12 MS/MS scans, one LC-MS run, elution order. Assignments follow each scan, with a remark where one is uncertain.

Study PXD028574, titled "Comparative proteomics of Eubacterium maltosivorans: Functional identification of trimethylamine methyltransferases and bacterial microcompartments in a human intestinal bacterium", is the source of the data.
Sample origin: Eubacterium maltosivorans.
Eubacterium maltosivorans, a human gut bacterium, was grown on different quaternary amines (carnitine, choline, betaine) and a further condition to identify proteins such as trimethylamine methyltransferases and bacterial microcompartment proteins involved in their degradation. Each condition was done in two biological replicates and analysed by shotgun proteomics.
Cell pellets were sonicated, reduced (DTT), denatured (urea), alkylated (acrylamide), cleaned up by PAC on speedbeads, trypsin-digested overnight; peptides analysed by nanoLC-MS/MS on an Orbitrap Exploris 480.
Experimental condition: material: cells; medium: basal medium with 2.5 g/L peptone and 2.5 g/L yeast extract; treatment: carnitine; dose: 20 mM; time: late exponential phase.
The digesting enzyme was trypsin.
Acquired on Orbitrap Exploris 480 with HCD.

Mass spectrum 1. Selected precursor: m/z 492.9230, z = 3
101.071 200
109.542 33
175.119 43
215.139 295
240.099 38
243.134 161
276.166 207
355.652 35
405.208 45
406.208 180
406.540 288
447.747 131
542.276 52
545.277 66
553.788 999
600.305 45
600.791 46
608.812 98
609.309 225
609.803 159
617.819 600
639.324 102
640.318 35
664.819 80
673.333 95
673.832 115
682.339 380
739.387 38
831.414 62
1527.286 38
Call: LEQPDRVPHETR
Posterior probability: 0.99
Fragment assignments: 553.788 is y9++; 617.819 is y10++; 682.339 is y11++; 215.139 is a2; 609.309 is y10-NH3++; 276.166 is y2; 101.071 is immonium Q; 243.134 is b2; 447.747 is y7++; 673.832 is y11-NH3++; 639.324 is y5; 608.812 is y10-H2O++; 673.333 is y11-H2O++; 545.277 is y9-NH3++; 542.276 is y4; 405.208 is y3; 175.119 is y1

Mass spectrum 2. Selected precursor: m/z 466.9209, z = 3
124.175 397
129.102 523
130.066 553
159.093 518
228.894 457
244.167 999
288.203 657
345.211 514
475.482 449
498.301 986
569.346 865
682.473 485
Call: IRLDANQGWTPK
Posterior probability: 0.90
Fragment assignments: 244.167 is y2; 498.301 is b4; 569.346 is b5; 129.102 is y1-H2O; 159.093 is immonium W; 345.211 is y3

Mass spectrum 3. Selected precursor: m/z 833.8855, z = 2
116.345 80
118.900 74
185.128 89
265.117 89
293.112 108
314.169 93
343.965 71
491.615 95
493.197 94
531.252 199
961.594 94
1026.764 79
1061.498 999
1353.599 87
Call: IAEYEPGDFDQVQR
Posterior probability: 0.60
Competing matches: something else (0.40)
Fragment assignments: 1061.498 is y9; 531.252 is y9++; 293.112 is int. EY; 314.169 is b3; 185.128 is b2; 265.117 is int. EY-CO; 1353.599 is y11

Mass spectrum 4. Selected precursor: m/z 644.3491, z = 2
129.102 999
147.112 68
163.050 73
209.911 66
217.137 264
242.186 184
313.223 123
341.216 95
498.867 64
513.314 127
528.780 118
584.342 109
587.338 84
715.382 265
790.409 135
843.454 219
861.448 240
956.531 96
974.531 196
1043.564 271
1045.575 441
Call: MISLQMAPQIR
Posterior probability: 0.99
Fragment assignments: 1043.564 is y9; 715.382 is y6; 217.137 is a2; 843.454 is y7; 513.314 is y4; 584.342 is y5; 956.531 is y8
Likely co-fragmented peptide: LKALADAMAAAIK (2+), giving 147.112 is y1; 242.186 is b2; 313.223 is b3; 790.409 is y8; 861.448 is y9; 974.531 is y10

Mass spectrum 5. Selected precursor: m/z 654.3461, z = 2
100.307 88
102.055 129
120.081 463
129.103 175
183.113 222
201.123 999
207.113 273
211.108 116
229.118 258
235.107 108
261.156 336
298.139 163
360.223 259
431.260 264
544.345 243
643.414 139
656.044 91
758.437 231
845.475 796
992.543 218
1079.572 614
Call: EVSFSDVLAVNK
Posterior probability: 0.99
Fragment assignments: 201.123 is a2; 845.475 is y8; 1079.572 is y10; 120.081 is immonium F; 261.156 is y2; 207.113 is int. SF-CO; 431.260 is y4; 360.223 is y3; 229.118 is b2; 544.345 is y5; 758.437 is y7; 992.543 is y9; 129.103 is y1-H2O; 298.139 is b3-H2O; 643.414 is y6; 102.055 is a1; 211.108 is b2-H2O; 235.107 is int. SF

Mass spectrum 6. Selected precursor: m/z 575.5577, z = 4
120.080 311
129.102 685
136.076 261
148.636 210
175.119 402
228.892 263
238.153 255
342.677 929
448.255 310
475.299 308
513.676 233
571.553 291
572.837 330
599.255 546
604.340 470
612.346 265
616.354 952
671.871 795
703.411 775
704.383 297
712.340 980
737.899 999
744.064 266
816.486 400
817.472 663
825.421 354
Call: AFDHQLLDQSAEKIVETAKR
Posterior probability: 0.99
Fragment assignments: 737.899 is y13++; 712.340 is b6; 616.354 is y11++; 671.871 is y12-NH3++; 703.411 is y6; 599.255 is b5; 604.340 is y5; 175.119 is y1; 816.486 is y7; 825.421 is b7; 572.837 is y10++; 120.080 is immonium F; 475.299 is y4; 238.153 is y4++

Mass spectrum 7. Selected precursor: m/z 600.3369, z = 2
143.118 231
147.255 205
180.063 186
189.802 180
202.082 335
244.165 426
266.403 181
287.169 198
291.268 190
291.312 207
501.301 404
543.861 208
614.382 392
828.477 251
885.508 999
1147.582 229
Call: SGGLGDVIGSLPK
Posterior probability: 0.99
Fragment assignments: 885.508 is y9; 244.165 is y2; 501.301 is y5; 614.382 is y6; 202.082 is b3; 828.477 is y8

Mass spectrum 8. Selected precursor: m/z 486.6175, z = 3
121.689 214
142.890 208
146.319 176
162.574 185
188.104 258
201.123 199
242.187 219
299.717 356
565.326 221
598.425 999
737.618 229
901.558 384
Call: NTLDLSCIPLLKK
Posterior probability: 0.90
Fragment assignments: 598.425 is y5; 901.558 is y8; 299.717 is y5++; 188.104 is a2; 565.326 is y10++; 242.187 is int. LK; 201.123 is int. LS

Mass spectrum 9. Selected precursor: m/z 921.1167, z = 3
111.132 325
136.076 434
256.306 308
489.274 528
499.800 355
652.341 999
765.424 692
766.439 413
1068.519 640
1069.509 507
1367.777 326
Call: EKVLGTGEYPDDLYLDGMIYGSAVR
Posterior probability: 0.60
Competing matches: something else (0.40)
Fragment assignments: 652.341 is y6; 765.424 is y7; 1068.519 is y10; 489.274 is y5; 136.076 is immonium Y

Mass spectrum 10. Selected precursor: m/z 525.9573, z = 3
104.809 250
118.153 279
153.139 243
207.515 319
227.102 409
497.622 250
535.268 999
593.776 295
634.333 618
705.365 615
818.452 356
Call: LAVTFPEIAVMQTR
Posterior probability: 0.90
Fragment assignments: 535.268 is y4; 634.333 is y5; 705.365 is y6; 227.102 is int. PE; 818.452 is y7

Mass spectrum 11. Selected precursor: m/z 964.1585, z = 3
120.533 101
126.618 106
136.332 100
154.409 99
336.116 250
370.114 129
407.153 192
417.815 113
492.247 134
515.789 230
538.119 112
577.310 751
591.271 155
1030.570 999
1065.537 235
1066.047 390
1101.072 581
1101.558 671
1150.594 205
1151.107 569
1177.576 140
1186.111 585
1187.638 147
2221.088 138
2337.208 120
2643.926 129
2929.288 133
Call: YGDALAVASSADKTFSYIPKLDPASFR
Posterior probability: 0.90
Fragment assignments: 1030.570 is y9; 577.310 is y5; 1186.111 is y22++; 1101.072 is y20++; 1066.047 is y19++ iso1; 336.116 is b3; 1065.537 is y19++; 515.789 is y9++; 1150.594 is y21++; 407.153 is b4; 591.271 is b6; 1177.576 is y22-NH3++

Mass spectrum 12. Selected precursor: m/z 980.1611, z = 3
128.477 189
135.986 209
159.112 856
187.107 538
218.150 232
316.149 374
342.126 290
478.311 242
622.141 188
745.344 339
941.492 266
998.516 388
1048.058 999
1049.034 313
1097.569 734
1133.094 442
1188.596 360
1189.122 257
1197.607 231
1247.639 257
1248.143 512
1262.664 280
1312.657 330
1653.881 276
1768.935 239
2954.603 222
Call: SVEETQAVVDAGVYDLGENKVQEFLAK
Posterior probability: 0.90
Fragment assignments: 1048.058 is y19++; 159.112 is a2; 1097.569 is y20++; 187.107 is b2; 1248.143 is y23++ iso1; 1133.094 is y21++; 998.516 is y18++; 316.149 is b3; 1188.596 is y22-NH3++; 745.344 is b7; 1262.664 is y11; 1653.881 is y14; 1247.639 is y23++; 478.311 is y4; 218.150 is y2